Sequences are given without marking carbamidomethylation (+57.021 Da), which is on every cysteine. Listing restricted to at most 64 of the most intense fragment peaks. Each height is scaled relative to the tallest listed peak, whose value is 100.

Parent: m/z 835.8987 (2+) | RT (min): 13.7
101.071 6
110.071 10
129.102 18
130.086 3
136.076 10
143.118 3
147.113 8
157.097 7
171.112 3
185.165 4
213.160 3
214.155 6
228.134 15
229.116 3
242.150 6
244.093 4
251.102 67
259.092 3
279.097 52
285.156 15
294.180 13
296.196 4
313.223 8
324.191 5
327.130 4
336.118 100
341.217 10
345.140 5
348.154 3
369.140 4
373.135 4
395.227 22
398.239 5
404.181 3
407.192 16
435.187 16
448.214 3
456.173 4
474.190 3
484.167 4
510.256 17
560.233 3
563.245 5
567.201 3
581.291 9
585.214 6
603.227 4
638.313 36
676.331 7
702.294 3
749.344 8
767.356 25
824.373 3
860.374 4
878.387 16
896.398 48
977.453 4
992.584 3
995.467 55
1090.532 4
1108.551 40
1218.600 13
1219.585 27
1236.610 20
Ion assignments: 147.113 = y1; 294.180 = y2; 395.227 = y3; 510.256 = y4; 581.291 = y5; 638.313 = y6; 767.356 = y7; 896.398 = y8; 995.467 = y9; 1108.551 = y10; 1236.610 = y11; 279.097 = b2; 336.118 = b3; 435.187 = b4; 563.245 = b5; 676.331 = b6; 129.102 = y1-H2O; 130.086 = y1-NH3; 749.344 = y7-H2O; 878.387 = y8-H2O; 977.453 = y9-H2O; 1090.532 = y10-H2O; 1218.600 = y11-H2O; 1219.585 = y11-NH3; 251.102 = a2; 407.192 = a4; 157.097 = internal GV; 185.165 = internal LV-CO; 213.160 = internal LV; 214.155 = internal QL-CO; 228.134 = internal VQ; 229.116 = internal VE; 242.150 = internal QL; 244.093 = internal GAD; 259.092 = internal EE; 285.156 = internal GVQ; 341.217 = internal VQL; 345.140 = internal GADT; 373.135 = internal EGAD; 398.239 = internal GVQL; 101.071 = Imm-Q; 136.076 = Imm-Y
Best hit: DYGVQLVEEGADTFK
Match confidence: very strong
Could also be: n/a
Mods: none | Precursor error: -0.4 ppm | Bonds covered: 13 of 14 | Neutral mass: 1669.783 Da | Order taken from the database: D1-Y2

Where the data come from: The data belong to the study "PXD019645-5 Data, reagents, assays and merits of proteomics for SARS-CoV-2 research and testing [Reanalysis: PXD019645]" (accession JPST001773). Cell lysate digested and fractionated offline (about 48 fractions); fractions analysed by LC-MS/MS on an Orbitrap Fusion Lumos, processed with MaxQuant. The digestion used trypsin. MS/MS acquired on Orbitrap Fusion Lumos.